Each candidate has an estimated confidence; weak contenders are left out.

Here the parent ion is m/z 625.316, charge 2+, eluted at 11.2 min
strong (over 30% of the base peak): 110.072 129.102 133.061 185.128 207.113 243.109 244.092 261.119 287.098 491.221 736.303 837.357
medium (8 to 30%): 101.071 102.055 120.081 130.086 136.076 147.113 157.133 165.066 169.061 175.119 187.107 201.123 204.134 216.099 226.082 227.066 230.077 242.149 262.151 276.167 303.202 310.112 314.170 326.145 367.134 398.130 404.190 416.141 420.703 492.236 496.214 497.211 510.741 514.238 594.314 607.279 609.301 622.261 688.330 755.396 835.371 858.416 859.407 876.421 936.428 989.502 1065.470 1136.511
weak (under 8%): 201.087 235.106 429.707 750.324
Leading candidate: SFKPNNSTIQN, probability 99%
Modifications: none
Calculated monoisotopic mass: 1248.6099 Da
Explained intensity: 26%
Neutral mass: 1248.617 Da
Termini: one end was not made by the enzyme
Fragment matches:
Imm-Q: 101.07
Imm-F: 120.08
y1: 133.06
a2: 207.11
b2: 235.11
y2-H2O: 243.11
y2-NH3: 244.09
y2: 261.12
int. PNN: 326.15
b8-H2O++: 429.71
b8-H2O: 858.42
b8: 876.42
b9: 989.50

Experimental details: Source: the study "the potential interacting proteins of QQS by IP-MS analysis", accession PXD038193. Sample from Arabidopsis thaliana. The sample: material: anthers; time: flower stage 12-15; genotype: QQS overexpression (35S:QQS-Flag); extract: anti-FLAG immunoprecipitation. Proteolysis was carried out with trypsin. How were the spectra acquired? On LTQ, using HCD.